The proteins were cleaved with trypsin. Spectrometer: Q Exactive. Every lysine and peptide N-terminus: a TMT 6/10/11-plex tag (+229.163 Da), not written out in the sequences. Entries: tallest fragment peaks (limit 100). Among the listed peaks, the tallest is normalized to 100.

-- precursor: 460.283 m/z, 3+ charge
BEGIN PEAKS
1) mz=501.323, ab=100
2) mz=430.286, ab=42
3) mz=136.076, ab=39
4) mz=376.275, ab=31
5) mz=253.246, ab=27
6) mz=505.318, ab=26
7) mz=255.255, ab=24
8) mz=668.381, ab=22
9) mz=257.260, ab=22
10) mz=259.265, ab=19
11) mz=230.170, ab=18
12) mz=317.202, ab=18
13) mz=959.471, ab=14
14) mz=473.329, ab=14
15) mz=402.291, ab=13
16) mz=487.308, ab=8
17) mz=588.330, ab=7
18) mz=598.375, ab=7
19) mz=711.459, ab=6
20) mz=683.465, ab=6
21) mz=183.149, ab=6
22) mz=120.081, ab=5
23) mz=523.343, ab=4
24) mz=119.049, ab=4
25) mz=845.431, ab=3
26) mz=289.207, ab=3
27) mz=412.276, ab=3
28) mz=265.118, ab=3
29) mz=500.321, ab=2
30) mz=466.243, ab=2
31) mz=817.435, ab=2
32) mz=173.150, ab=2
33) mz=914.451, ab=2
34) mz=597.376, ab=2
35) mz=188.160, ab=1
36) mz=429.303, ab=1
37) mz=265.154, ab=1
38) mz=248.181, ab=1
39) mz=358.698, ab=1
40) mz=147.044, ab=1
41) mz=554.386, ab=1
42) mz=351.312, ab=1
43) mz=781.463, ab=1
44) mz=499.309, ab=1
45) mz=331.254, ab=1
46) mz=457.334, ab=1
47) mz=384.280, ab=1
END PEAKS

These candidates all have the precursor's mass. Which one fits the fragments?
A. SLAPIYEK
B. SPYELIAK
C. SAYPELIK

SLAPIYEK, option A.

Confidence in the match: very strong
Ion assignments: y1 = 376.275, y2 = 505.318, y3 = 668.381, y4 = 781.463, b1 = 317.202, b2 = 430.286, b3 = 501.323, b4 = 598.375, b5 = 711.459, y2-H2O = 487.308, b2-H2O = 412.276, a1 = 289.207, a2 = 402.291, a3 = 473.329, a5 = 683.465, Y immonium = 136.076, cleaved tag = 230.170